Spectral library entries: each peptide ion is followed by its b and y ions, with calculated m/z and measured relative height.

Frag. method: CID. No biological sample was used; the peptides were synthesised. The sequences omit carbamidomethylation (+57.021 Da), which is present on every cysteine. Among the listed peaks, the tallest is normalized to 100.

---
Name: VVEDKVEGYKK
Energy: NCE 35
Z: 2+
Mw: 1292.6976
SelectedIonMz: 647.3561
peaks:
- [199.14, 22, "b2"]
- [275.21, 14, "y2"]
- [328.19, 10, "b3"]
- [426.25, 12, "y7²⁺"]
- [438.27, 6, "y3"]
- [443.21, 25, "b4"]
- [483.77, 31, "y8²⁺"]
- [495.29, 61, "y4"]
- [548.29, 78, "y9²⁺"]
- [571.31, 14, "b5"]
- [574.30, 10, "b10²⁺"]
- [597.82, 92, "y10²⁺"]
- [624.34, 49, "y5"]
- [670.38, 29, "b6"]
- [723.40, 67, "y6"]
- [799.42, 47, "b7"]
- [851.50, 76, "y7"]
- [856.44, 6, "b8"]
- [966.53, 63, "y8"]
- [1019.50, 49, "b9"]
- [1095.57, 100, "y9"]
- [1147.60, 57, "b10"]
- [1194.64, 2, "y10"]

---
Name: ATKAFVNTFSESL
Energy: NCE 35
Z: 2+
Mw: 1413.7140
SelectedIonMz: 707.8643
peaks:
- [219.13, 13, "y2"]
- [301.19, 4, "b3"]
- [348.18, 4, "y3"]
- [372.22, 8, "b4"]
- [417.23, 9, "b8²⁺"]
- [435.21, 14, "y4"]
- [490.76, 3, "b9²⁺"]
- [519.29, 32, "b5"]
- [534.28, 5, "b10²⁺"]
- [582.28, 21, "y5"]
- [598.80, 10, "b11²⁺"]
- [618.36, 100, "b6"]
- [621.82, 4, "y11²⁺"]
- [642.32, 53, "b12²⁺"]
- [672.35, 9, "y12²⁺"]
- [683.32, 28, "y6"]
- [732.40, 18, "b7"]
- [797.37, 53, "y7"]
- [833.45, 23, "b8"]
- [896.44, 33, "y8"]
- [980.52, 45, "b9"]
- [1043.50, 13, "y9"]
- [1067.55, 17, "b10"]
- [1114.54, 13, "y10"]
- [1196.59, 42, "b11"]
- [1242.64, 3, "y11"]
- [1283.63, 3, "b12"]

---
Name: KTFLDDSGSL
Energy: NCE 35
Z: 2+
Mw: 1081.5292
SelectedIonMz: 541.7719
peaks:
- [219.13, 16, "y2"]
- [230.15, 5, "b2"]
- [276.16, 8, "y3"]
- [363.19, 11, "y4"]
- [377.22, 11, "b3"]
- [476.22, 38, "b9²⁺"]
- [478.21, 24, "y5"]
- [490.30, 62, "b4"]
- [593.24, 41, "y6"]
- [605.33, 38, "b5"]
- [706.33, 16, "y7"]
- [720.36, 19, "b6"]
- [807.39, 16, "b7"]
- [853.39, 11, "y8"]
- [864.41, 32, "b8"]
- [951.44, 100, "b9"]

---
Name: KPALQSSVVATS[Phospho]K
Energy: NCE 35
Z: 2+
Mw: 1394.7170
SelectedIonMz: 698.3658
peaks:
- [226.15, 47, "b2"]
- [297.19, 15, "b3"]
- [313.19, 4, "b6²⁺"]
- [314.11, 7, "y2"]
- [356.70, 6, "b7²⁺"]
- [406.24, 6, "b8²⁺"]
- [410.28, 30, "b4"]
- [415.16, 22, "y3"]
- [429.70, 1, "y8²⁺"]
- [455.77, 2, "b9²⁺"]
- [486.20, 49, "y4"]
- [491.29, 3, "b10²⁺"]
- [493.73, 3, "y9²⁺"]
- [538.33, 22, "b5"]
- [541.81, 13, "b11²⁺"]
- [585.26, 100, "y5"]
- [625.37, 43, "b6"]
- [634.32, 63, "y12²⁺"]
- [684.33, 20, "y6"]
- [712.40, 2, "b7"]
- [771.36, 18, "y7"]
- [811.47, 34, "b8"]
- [858.40, 30, "y8"]
- [910.54, 91, "b9"]
- [981.57, 55, "b10"]
- [1082.62, 38, "b11"]
- [1099.54, 41, "y10"]
- [1170.58, 74, "y11"]
- [1249.62, 18, "b12"]
- [1267.63, 18, "y12"]

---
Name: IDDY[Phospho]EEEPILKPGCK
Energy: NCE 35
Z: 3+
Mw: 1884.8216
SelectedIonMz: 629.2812
peaks:
- [229.12, 6, "b2"]
- [231.11, 1, "y4²⁺"]
- [295.16, 2, "y5²⁺"]
- [307.14, 1, "y2"]
- [344.15, 3, "b3"]
- [351.70, 3, "y6²⁺"]
- [408.24, 1, "y7²⁺"]
- [456.77, 35, "y8²⁺"]
- [461.22, 17, "y4"]
- [521.29, 13, "y9²⁺"]
- [585.81, 15, "y10²⁺"]
- [587.17, 14, "b4"]
- [589.31, 12, "y5"]
- [650.33, 13, "y11²⁺"]
- [702.40, 15, "y6"]
- [713.31, 3, "b11²⁺"]
- [716.22, 4, "b5"]
- [761.84, 1, "b12²⁺"]
- [771.85, 18, "y12²⁺"]
- [790.35, 3, "b13²⁺"]
- [815.48, 3, "y7"]
- [829.36, 98, "y13²⁺"]
- [845.26, 5, "b6"]
- [870.37, 4, "b14²⁺"]
- [886.88, 100, "y14²⁺"]
- [912.53, 12, "y8"]
- [974.30, 10, "b7"]
- [1041.58, 3, "y9"]
- [1071.36, 1, "b8"]
- [1184.44, 4, "b9"]

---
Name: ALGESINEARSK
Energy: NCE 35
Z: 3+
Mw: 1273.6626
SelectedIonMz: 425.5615
peaks:
- [185.13, 8, "b2"]
- [452.75, 3, "y8²⁺"]
- [545.78, 100, "y10²⁺"]
- [602.32, 2, "y11²⁺"]

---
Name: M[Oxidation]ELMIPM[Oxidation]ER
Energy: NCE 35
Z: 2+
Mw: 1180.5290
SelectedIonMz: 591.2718
peaks:
- [277.09, 9, "b2"]
- [331.17, 2, "y5²⁺"]
- [390.17, 29, "b3"]
- [521.21, 26, "b4"]
- [548.25, 100, "y4"]
- [634.29, 48, "b5"]
- [661.33, 31, "y5"]
- [792.37, 37, "y6"]
- [905.46, 15, "y7"]
- [1007.42, 1, "b8"]

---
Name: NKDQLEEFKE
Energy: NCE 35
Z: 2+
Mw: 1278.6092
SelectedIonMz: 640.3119
peaks:
- [243.15, 11, "b2"]
- [276.16, 44, "y2"]
- [341.16, 11, "y5²⁺"]
- [358.17, 17, "b3"]
- [423.22, 39, "y3"]
- [486.23, 11, "b4"]
- [552.27, 78, "y4"]
- [566.79, 17, "b9²⁺"]
- [583.29, 39, "y9²⁺"]
- [599.31, 28, "b5"]
- [681.31, 33, "y5"]
- [728.36, 33, "b6"]
- [794.39, 28, "y6"]
- [857.40, 56, "b7"]
- [922.45, 33, "y7"]
- [1004.47, 78, "b8"]
- [1037.48, 100, "y8"]
- [1132.56, 6, "b9"]

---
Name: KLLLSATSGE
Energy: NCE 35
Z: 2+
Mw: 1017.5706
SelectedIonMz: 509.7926
peaks:
- [148.06, 5, "y1"]
- [205.08, 18, "y2"]
- [242.19, 5, "b2"]
- [278.20, 1, "b5²⁺"]
- [292.11, 23, "y3"]
- [313.72, 3, "b6²⁺"]
- [355.27, 25, "b3"]
- [364.24, 1, "b7²⁺"]
- [393.16, 32, "y4"]
- [407.76, 3, "b8²⁺"]
- [436.27, 9, "b9²⁺"]
- [464.20, 42, "y5"]
- [468.35, 100, "b4"]
- [551.23, 82, "y6"]
- [555.39, 46, "b5"]
- [626.42, 36, "b6"]
- [664.31, 39, "y7"]
- [727.47, 42, "b7"]
- [777.40, 11, "y8"]
- [814.50, 35, "b8"]
- [871.52, 31, "b9"]
- [890.48, 3, "y9"]

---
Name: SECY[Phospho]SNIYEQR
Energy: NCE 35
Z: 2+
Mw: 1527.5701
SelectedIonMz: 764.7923
peaks:
- [303.18, 13, "y2"]
- [377.11, 3, "b3"]
- [432.22, 23, "y3"]
- [595.28, 100, "y4"]
- [620.14, 7, "b4"]
- [656.76, 75, "y9²⁺"]
- [707.17, 3, "b5"]
- [708.37, 12, "y5"]
- [721.28, 3, "y10²⁺"]
- [821.22, 5, "b6"]
- [822.41, 12, "y6"]
- [909.44, 22, "y7"]
- [934.30, 46, "b7"]
- [1097.36, 13, "b8"]
- [1152.47, 14, "y8"]
- [1226.41, 7, "b9"]
- [1312.50, 4, "y9"]
- [1354.47, 4, "b10"]

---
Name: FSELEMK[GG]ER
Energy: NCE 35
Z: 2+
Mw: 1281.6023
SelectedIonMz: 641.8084
peaks:
- [235.11, 8, "b2"]
- [304.16, 21, "y2"]
- [339.17, 1, "y4²⁺"]
- [364.15, 20, "b3"]
- [403.69, 1, "y5²⁺"]
- [460.24, 8, "y6²⁺"]
- [477.23, 19, "b4"]
- [524.76, 21, "y7²⁺"]
- [546.30, 50, "y3"]
- [554.75, 2, "b8²⁺"]
- [568.27, 29, "y8²⁺"]
- [606.28, 22, "b5"]
- [677.34, 97, "y4"]
- [737.32, 12, "b6"]
- [806.38, 100, "y5"]
- [919.47, 49, "y6"]
- [979.46, 16, "b7"]
- [1048.51, 18, "y7"]
- [1108.50, 12, "b8"]
- [1135.54, 4, "y8"]

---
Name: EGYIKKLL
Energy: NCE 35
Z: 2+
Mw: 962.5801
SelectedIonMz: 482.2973
peaks:
- [187.07, 5, "b2"]
- [245.19, 21, "y2"]
- [296.16, 1, "b5²⁺"]
- [307.73, 2, "y5²⁺"]
- [350.13, 13, "b3"]
- [360.21, 2, "b6²⁺"]
- [373.28, 20, "y3"]
- [389.27, 28, "y6²⁺"]
- [416.75, 98, "b7²⁺"]
- [417.78, 100, "y7²⁺"]
- [463.22, 16, "b4"]
- [501.38, 39, "y4"]
- [591.31, 2, "b5"]
- [614.46, 27, "y5"]
- [719.41, 19, "b6"]
- [777.52, 5, "y6"]
- [832.49, 22, "b7"]
- [834.54, 1, "y7"]

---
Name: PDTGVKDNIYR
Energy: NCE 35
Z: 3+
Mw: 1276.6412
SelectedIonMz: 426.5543
peaks:
- [213.09, 23, "b2"]
- [314.13, 5, "b3"]
- [338.18, 14, "y2"]
- [357.18, 9, "b7²⁺"]
- [404.72, 9, "y6²⁺"]
- [451.27, 5, "y3"]
- [470.22, 9, "b5"]
- [482.76, 23, "y8²⁺"]
- [533.29, 100, "y9²⁺"]
- [565.31, 9, "y4"]
- [590.80, 68, "y10²⁺"]
- [680.34, 14, "y5"]